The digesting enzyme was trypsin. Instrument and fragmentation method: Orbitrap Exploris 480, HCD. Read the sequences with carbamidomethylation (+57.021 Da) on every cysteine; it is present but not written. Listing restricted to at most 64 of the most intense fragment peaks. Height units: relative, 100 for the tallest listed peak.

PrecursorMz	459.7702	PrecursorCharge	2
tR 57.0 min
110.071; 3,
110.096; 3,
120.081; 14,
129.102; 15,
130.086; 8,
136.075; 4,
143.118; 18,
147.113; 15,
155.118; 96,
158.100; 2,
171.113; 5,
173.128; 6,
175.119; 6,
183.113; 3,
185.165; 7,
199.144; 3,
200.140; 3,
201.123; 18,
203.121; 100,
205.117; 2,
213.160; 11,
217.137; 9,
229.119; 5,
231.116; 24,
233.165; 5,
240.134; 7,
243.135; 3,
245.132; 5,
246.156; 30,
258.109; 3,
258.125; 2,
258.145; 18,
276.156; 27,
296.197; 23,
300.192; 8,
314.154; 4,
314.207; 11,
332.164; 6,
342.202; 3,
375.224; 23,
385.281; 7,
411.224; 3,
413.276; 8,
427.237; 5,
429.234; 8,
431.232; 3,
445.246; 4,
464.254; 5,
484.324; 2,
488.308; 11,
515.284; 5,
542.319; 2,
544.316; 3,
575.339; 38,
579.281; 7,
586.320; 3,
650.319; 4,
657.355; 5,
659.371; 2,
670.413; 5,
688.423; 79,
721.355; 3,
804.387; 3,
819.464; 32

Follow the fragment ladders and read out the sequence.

Neutral precursor mass: 917.526 Da, from m/z 459.7702 at charge 2+.

Take water plus a proton (19.018) as the start and read the y series from the C-terminus:
y1 147.113: +128.095 = K
y2 276.156: +129.043 = E
y3 375.224: +99.068 = V
y4 488.308: +113.084 = L/I
y5 575.339: +87.031 = S
y6 688.423: +113.084 = L/I
y7 819.464: +131.041 = M
Subtracting the last y ion from MH+: 99.07 = V

We read the b series from the N-terminus, starting from a proton (1.007):
b2 231.116: +230.109 = maybe E + T, or M + V; order not shown
b4 431.232: +200.116 = maybe L/I + S, or T + V; order not shown
b5 544.316: +113.084 = L/I
From the final b ion to the whole peptide (MH+ minus water): 356.21 = an unresolved gap

The sequence assigned to this spectrum is VMLSLVEK, and its computed mass is 917.526 Da. Note that the steps do not separate L from I.

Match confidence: 99%
Identified fragments: a2 203.12, y6 688.42, y5 575.34, y7 819.46, y2 276.16, b2 231.12, y3 375.22, LSL-H2O internal 296.20, y2-H2O 258.15, LS internal 201.12, y1-H2O 129.10, y1 147.11, LSL internal 314.21, y4 488.31, LV internal 213.16, ML-CO internal 217.14, SLV internal 300.19, SLVE internal 429.23, LSLV internal 413.28, y1-NH3 130.09, LV-CO internal 185.17, LS-CO internal 173.13, MLS internal 332.16, VE internal 229.12, y6-H2O 670.41, ML internal 245.13, MLSL internal 445.25, MLS-H2O internal 314.15, LVE internal 342.20, LS-H2O internal 183.11, b5 544.32, b4 431.23